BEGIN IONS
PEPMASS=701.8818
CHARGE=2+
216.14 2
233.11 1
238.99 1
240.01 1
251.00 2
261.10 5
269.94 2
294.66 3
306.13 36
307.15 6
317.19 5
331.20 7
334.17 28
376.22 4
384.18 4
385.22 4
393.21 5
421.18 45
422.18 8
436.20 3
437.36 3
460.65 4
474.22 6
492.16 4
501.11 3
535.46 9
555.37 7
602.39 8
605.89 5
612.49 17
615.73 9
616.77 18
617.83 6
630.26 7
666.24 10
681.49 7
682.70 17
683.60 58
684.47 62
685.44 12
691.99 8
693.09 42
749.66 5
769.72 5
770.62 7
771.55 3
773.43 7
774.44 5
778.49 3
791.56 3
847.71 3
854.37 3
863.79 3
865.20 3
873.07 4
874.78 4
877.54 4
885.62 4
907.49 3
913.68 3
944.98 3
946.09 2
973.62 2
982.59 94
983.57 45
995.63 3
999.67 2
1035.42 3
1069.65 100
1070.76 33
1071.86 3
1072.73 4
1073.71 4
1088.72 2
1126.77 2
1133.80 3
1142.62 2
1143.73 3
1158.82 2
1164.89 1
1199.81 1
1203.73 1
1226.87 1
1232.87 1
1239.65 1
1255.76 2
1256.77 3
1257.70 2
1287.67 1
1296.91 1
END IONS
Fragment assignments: {"y3 +AIK": 331.20, "y6 +PAL": 612.49, "y7 +A": 683.60, "y8 +S": 770.62, "y9 +D": 885.62, "y10 +P": 982.59, "y11 +S": 1069.65, "y11(2+)": 535.46, "y12(2+) +Y": 616.77, "b2 +[Carbamidomethyl]-LY": 334.17, "b3 +S": 421.18, "b7": 791.56, "b10 +PAL": 1072.73, "b11 +A": 1143.73, "b12 +I": 1256.77, "b7-H2O": 773.43, "a2": 306.13, "a3": 393.21, "parent-H2O(2+)": 693.09, "b3 isotope": 422.18, "y8 isotope": 771.55, "b7-H2O isotope": 774.44, "y10 isotope": 983.57, "y11 isotope": 1070.76, "b10 isotope": 1073.71, "b12 isotope": 1257.70}
Ranked matches: {"[Carbamidomethyl]-LYSPDSAPALAIK": "70%", "none of these": "30%"}

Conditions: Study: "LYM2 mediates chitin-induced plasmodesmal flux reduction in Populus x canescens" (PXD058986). Derived from Populus tremula x Populus alba. Sample details: strain: INRA 717-1B4; material: leaf; extract: chitin bead affinity pull-down, SDS-PAGE gel slice in-gel tryptic digest. Proteins were subjected to digestion with trypsin. Source instrument: LTQ Orbitrap Velos. Fragment m/z values are accurate only to about 0.5.